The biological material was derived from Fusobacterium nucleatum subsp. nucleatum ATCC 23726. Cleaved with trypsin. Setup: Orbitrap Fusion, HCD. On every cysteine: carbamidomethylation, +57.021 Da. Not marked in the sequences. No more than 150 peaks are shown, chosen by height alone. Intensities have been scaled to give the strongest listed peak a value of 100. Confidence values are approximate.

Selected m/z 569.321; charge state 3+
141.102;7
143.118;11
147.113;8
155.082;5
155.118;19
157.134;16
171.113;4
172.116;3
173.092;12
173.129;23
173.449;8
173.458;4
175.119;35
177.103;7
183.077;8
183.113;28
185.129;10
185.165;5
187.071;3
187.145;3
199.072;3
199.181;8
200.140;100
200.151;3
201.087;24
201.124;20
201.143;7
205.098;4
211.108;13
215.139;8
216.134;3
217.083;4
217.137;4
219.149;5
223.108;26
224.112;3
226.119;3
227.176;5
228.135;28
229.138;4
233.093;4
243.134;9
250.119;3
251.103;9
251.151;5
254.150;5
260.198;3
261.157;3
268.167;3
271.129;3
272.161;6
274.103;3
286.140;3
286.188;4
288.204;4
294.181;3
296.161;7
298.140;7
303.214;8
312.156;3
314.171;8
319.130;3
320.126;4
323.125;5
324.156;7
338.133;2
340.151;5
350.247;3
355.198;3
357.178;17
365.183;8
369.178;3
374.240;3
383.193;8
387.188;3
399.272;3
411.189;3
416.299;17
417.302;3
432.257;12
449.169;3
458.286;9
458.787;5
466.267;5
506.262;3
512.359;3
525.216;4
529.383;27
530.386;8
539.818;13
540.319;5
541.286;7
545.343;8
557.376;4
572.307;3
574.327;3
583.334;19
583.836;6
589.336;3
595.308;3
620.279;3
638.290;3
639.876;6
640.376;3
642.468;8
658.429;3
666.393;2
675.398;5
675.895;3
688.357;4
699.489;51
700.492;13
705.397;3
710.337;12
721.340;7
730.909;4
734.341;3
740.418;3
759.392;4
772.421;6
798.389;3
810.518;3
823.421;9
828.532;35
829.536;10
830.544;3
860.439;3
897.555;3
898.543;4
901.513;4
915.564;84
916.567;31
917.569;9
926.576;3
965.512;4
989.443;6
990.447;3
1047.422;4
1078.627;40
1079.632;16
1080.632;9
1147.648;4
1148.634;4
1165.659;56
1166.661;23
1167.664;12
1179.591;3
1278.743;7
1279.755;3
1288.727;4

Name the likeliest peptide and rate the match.
- NLEALSYSEGILLKR	very high

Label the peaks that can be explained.
200.14 a2, 915.56 y8, 1165.66 y10, 699.49 y6, 1078.63 y9, 175.12 y1, 828.53 y7, 916.57 y8 M+1, 183.11 int(LS-H2O), 228.14 b2, 529.38 y4, 223.11 int(SY-CO), 201.09 int(EA), 173.13 int(LS-CO), 1166.66 y10 M+1, 201.12 int(LS), 583.33 y10++, 357.18 b3, 416.30 y3, 1079.63 y9 M+1, 157.13 int(AL-CO), 700.49 y6 M+1, 539.82 y9++, 211.11 b2-NH3, 173.09 int(EA-CO), 1167.66 y10 M+2, 143.12 int(GI-CO), 829.54 y7 M+1, 185.13 int(AL), 1080.63 y9 M+2, 917.57 y8 M+2, 458.29 y8++, 243.13 int(LE), 251.10 int(SY), 215.14 int(LE-CO), 314.17 int(LEA), 642.47 y5, 183.08 int(EA-H2O), 303.21 y2, 530.39 y4 M+1, 199.18 int(IL-CO), 1278.74 y11, 296.16 int(LEA-H2O), 639.88 y11++, 583.84 y10++ M+1, 272.16 int(ALS), 540.32 y9++ M+1, 458.79 y8++ M+1, 340.15 b3-NH3, 227.18 int(IL), 675.40 y12++, 254.15 int(ALS-H2O), 217.08 int(SE), 171.11 int(GI), 320.13 int(SYS-H2O), 1147.65 y10-H2O, 1148.63 y10-NH3, 233.09 int(SY-H2O), 229.14 b2 M+1, 730.91 y13-H2O++, 286.19 y2-NH3, 898.54 y8-NH3, 675.90 y12++ M+1, 411.19 b4-NH3, 897.56 y8-H2O, 399.27 y3-NH3, 274.10 int(SEG), 350.25 y6++, 512.36 y4-NH3, 640.38 y11++ M+1, 199.07 int(SE-H2O), 574.33 y10-H2O++, 830.54 y7 M+2, 1279.76 y11 M+1, 224.11 int(SY-CO) M+1, 187.07 int(EG), 387.19 int(SEGI), 810.52 y7-H2O, 417.30 y3 M+1, 666.39 y12-H2O++, 338.13 int(SYS)
Apparently also in the isolation window: KVFDVIEAEGLNKLPVCMSK (4+, m/z 570.06): 147.11 y1, 365.18 y3, 525.22 y4, 589.34 b5, 721.34 y6